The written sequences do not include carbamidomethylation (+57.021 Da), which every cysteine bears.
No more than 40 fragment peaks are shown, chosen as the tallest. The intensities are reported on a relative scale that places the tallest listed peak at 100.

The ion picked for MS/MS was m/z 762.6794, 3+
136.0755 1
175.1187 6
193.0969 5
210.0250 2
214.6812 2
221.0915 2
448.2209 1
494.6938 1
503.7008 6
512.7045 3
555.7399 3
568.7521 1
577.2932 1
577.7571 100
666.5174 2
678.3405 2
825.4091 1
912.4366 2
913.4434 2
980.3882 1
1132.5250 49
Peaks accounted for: {"y1": 175.1187}
Sequence: M(ox)RVESSQEANAEVM(ox)REMTR (prob. 0.25); alternatively M(ox)RVESSQEANAEVMREM(ox)TR (prob. 0.20); alternatively MRVESSQEANAEVM(ox)REM(ox)TR (prob. 0.15); alternatively anything else (prob. 0.40)
Same sequence; the site is what is uncertain.
Precursor neutral mass: 2285.016 Da

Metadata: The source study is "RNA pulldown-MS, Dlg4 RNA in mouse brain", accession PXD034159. The sample under study is from Mus musculus. Recorded for this sample: material: brain lysate; extract: RNA pulldown eluate (biotin elution). Digest: trypsin. Analysis was carried out on Q Exactive HF.